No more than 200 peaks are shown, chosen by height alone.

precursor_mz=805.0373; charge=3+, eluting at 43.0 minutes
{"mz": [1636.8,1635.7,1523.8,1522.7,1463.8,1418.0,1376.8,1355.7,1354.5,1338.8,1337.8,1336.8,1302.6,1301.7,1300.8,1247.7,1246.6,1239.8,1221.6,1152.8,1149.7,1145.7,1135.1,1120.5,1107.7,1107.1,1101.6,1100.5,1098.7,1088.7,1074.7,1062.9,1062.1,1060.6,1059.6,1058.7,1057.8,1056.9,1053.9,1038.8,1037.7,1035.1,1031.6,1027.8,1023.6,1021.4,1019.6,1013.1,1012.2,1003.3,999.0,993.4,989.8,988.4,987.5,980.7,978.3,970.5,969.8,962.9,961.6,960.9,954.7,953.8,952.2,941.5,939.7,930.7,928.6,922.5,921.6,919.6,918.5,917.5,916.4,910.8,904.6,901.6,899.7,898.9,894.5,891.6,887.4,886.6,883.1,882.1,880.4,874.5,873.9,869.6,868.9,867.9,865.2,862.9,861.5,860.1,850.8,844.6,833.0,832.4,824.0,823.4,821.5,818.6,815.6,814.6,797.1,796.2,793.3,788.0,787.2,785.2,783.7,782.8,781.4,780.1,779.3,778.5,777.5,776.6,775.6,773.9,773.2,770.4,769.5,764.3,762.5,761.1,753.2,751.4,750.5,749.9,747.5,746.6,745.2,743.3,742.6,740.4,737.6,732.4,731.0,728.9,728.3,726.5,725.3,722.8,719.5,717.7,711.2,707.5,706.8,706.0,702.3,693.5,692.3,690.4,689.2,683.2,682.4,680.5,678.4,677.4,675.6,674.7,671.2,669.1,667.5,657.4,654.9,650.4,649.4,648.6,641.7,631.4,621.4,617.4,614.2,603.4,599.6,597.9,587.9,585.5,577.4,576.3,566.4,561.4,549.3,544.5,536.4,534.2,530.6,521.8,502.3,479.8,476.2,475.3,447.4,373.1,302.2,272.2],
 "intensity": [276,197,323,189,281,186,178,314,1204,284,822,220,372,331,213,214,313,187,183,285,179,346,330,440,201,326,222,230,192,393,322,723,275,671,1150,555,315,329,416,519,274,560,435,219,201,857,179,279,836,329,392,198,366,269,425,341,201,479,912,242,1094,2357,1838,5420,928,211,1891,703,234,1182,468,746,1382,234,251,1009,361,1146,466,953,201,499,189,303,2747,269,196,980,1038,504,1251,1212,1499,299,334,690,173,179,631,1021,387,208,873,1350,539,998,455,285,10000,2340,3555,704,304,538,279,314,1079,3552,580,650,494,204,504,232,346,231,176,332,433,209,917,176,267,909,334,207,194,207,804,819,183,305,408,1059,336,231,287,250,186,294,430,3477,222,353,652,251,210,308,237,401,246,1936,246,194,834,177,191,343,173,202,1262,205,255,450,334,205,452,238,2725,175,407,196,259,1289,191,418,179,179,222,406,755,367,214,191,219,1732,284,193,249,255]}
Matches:
1) AETAYITATDDSDPALTTTGQDR: 99%
Bonds covered: 16 of 22; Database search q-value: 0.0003; Measured neutral mass: 2412.090 Da; Residues the ladder does not order: A1-E2, D10-S12, G20-R23
Marked peaks: y2-H2O at 272.2 | b3 at 302.2 | y4 at 475.3 | y4 iso1 at 476.2 | y5 at 576.3 | y5 iso1 at 577.4 | y11++ at 587.9 | b6 at 649.4 | b6 iso1 at 650.4 | y6 at 677.4 | y6 iso1 at 678.4 | b14++ at 726.5 | b7-H2O at 732.4 | y14-H2O++ at 737.6 | y14++ at 746.6 | b7 at 750.5 | b7 iso1 at 751.4 | y7 at 778.5 | y7 iso1 at 779.3 | b16++ at 818.6 | b8 at 821.5 | y16++ at 832.4 | b17++ at 868.9 | y17-H2O++ at 873.9 | y17++ at 883.1 | y8 at 891.6 | b9 at 922.5 | y18++ at 939.7 | y19-H2O++ at 1012.2 | y19++ at 1021.4 | y10 at 1059.6 | y10 iso1 at 1060.6 | y21++ at 1107.1 | b13 at 1354.5 | b15 at 1522.7 | b16 at 1635.7

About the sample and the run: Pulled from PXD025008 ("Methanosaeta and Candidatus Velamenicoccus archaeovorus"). The sample: run type: fraction series; organism: Methanosaeta and Candidatus Velamenicoccus archaeovorus (enrichment culture); material: cells; medium: methanogenic medium with limonene as carbon source; fraction: gel slice 02. The sample was digested using trypsin. Acquisition details: instrument LTQ Orbitrap Velos, fragmentation CID. Low-resolution MS/MS; allow 0.5 m/z on fragment masses.